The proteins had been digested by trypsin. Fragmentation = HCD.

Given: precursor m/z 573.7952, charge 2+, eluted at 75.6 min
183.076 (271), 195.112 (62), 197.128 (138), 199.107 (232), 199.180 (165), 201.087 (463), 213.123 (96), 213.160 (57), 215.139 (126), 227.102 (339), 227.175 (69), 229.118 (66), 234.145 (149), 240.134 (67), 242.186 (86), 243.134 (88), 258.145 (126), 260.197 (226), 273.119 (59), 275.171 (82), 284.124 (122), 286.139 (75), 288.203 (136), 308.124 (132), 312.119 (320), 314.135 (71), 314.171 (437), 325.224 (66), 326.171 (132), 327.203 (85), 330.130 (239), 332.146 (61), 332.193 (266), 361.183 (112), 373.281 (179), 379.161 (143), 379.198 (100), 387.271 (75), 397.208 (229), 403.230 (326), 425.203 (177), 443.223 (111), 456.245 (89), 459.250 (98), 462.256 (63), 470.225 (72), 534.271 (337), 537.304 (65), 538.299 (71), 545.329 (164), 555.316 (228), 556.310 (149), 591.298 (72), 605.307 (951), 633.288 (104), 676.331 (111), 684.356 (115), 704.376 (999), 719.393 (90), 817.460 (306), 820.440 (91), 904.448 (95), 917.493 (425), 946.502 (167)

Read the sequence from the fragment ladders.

The uncharged mass of the precursor at m/z 573.7952 (2+) is 1145.576 Da.

Take water plus a proton (19.018) as the start and read the y series from the C-terminus:
y2 275.171: +256.153 = possibly K + Q (order not shown)
y3 332.193: +57.022 = G
y4 403.230: +71.037 = A
y5 534.271: +131.041 = M
y6 605.307: +71.036 = A
y7 704.376: +99.069 = V
y8 817.460: +113.084 = L/I
y9 946.502: +129.042 = E
Last y -> MH+ (whole peptide): 200.08 = possibly A + E, or C + P (order not shown)

b ions: N-terminus first, starting mass one proton (1.007):
b2 201.087: +200.080 = possibly A + E, or C + P (order not shown)
b3 330.130: +129.043 = E

Result: [200.080 Da]ELVAMAG[256.153 Da], incomplete where a mass is shown. L = Leu or Ile.

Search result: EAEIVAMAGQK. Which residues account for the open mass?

200.080 = EA (calculated 200.080)
256.153 = QK (calculated 256.154)
Peptide mass: 1145.575 Da (calculated).

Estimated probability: 0.99
Labelled peaks: 183.076 = b2-H2O, 201.087 = b2, 213.160 = internal IV, 215.139 = internal EI-CO, 243.134 = internal EI, 258.145 = y2-NH3, 275.171 = y2, 312.119 = b3-H2O, 314.171 = internal AEI, 330.130 = b3, 332.193 = y3, 403.230 = y4, 425.203 = b4-H2O, 534.271 = y5, 605.307 = y6, 704.376 = y7, 817.460 = y8, 946.502 = y9